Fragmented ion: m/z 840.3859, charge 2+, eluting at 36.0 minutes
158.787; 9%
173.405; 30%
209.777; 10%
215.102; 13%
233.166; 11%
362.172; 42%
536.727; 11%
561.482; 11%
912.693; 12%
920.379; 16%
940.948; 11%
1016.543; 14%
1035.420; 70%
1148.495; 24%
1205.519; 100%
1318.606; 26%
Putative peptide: VDFLGIDEN[-17.0265]DTETTK [35%]
Precursor neutral mass: 1678.757 Da
Explained peaks:
  215.10 b2
  362.17 b3
  920.38 y8
  1035.42 y9
  1148.50 y10
  1205.52 y11
  1318.61 y12

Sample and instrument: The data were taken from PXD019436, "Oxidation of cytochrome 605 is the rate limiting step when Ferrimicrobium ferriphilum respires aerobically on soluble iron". The sample analysed here came from Ferrimicrobium acidiphilum DSM 19497. Experimental condition: strain: DSM 19497; material: cells. The proteins were cleaved with trypsin. MS/MS on Orbitrap Fusion, fragmentation by HCD.